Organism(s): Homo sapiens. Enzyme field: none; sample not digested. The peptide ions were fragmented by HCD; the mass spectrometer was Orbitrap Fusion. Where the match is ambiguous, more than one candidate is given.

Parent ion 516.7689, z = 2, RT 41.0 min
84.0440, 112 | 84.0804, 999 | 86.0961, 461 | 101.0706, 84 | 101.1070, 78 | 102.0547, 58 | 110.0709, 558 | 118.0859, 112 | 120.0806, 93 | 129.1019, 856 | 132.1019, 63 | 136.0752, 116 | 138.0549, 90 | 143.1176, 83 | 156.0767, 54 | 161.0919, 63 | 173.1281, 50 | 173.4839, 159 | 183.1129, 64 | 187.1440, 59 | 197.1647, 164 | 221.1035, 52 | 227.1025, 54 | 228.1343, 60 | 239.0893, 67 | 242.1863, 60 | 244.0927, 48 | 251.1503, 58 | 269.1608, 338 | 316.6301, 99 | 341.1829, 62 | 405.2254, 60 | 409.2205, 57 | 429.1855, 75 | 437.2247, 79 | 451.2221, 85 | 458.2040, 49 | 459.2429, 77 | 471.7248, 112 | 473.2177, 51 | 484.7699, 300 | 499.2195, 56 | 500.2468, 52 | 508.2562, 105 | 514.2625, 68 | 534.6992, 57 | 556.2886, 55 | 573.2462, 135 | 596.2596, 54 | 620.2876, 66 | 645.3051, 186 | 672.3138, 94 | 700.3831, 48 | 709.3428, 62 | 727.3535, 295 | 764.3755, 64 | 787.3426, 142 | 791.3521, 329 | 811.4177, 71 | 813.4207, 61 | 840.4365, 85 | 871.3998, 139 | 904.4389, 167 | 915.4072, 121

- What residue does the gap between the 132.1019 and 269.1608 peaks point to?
  The two peaks differ by 137.0589; this matches histidine (H), residue mass 137.0589.

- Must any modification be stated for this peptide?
  Yes, as follows: oxidation on M7.

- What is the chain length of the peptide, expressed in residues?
  Number of residues: 9.

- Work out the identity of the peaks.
  m/z 84.0804: immonium K-NH3
m/z 86.0961: immonium L/I
m/z 101.1070: a1+
m/z 110.0709: immonium H
m/z 120.0806: immonium F
m/z 132.1019: y1+
m/z 242.1863: b2+
m/z 251.1503: y2-H2O+
m/z 269.1608: y2+
m/z 409.2205: y4-CH4SO+
m/z 451.2221: b8++
m/z 473.2177: y4+
m/z 484.7699: precursor-CH4SO++
m/z 508.2562: precursor-NH3++
m/z 556.2886: y5-CH4SO+
m/z 620.2876: y5+
m/z 727.3535: y7-CH4SO+
m/z 764.3755: b7+
m/z 791.3521: y7+
m/z 840.4365: y8-CH4SO+
m/z 904.4389: y8+

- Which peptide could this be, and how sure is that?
  KIGNFGM[+15.9949]HL
Estimated probability: 99%